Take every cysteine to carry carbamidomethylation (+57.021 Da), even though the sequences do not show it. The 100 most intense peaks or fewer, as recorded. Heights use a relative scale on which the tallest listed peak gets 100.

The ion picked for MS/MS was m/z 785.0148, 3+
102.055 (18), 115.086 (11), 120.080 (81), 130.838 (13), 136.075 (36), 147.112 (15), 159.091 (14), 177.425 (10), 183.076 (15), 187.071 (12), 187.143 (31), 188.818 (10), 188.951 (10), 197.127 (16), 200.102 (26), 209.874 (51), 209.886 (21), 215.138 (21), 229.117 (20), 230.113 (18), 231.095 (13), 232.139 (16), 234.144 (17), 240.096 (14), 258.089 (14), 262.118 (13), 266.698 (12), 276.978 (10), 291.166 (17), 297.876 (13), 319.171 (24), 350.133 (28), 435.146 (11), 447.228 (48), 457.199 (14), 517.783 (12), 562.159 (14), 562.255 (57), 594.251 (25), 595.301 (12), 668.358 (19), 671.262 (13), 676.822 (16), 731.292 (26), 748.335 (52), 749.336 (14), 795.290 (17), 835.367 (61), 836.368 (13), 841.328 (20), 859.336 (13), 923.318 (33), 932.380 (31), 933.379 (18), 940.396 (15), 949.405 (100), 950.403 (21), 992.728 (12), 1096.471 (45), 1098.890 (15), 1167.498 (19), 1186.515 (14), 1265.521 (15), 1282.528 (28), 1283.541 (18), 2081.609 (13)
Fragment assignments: y2 +GR = 232.139, y3 +S = 319.171, y4 +Q = 447.228, y5 +D = 562.255, y6 +W = 748.335, y7 +S = 835.367, y8 +N = 949.405, y9 +F = 1096.471, y10 +A = 1167.498, y11 +D = 1282.528, b2 +AQ = 200.102, b4 +EQ = 457.199, b8 = 859.336, b11 +VLD = 1186.515, y8-NH3 = 932.380, y11-NH3 = 1265.521, b2-NH3 = 183.076, b8-H2O = 841.328, b9-H2O = 940.396, int(EG) = 187.071, int(LD) = 229.117, int(FN) = 262.118, immonium E = 102.055, immonium F = 120.080, immonium W = 159.091, y6 iso1 = 749.336, y7 iso1 = 836.368, y8-NH3 iso1 = 933.379, y8 iso1 = 950.403, y11 iso1 = 1283.541
ID: AQEQEEGSVLDAFNSWDQSGR
Confidence: confident
Formula: C98H145N29O39
Precursor error: -1.2 ppm
Share of listed intensity explained: 57%
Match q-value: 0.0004
Protein match: Calmodulin-like protein 12 (LOC116305655, A0A6P8IVY0)
Residues: 80-100
Cleavage: one end was not made by the enzyme
Order not shown by the fragments: A1-Q2, E3-Q4, E5-S8, V9-L10, G20-R21

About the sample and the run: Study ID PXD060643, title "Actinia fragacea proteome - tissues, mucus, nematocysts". The sample under study is from Actinia fragacea. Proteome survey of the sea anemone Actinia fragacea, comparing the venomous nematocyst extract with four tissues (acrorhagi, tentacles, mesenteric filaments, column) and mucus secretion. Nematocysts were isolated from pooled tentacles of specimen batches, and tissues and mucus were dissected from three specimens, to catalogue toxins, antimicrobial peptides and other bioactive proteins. Recorded for this sample: extract: SDT buffer protein extract, trypsin digest. Proteolytic enzyme: trypsin. These are HCD spectra acquired on Q Exactive HF.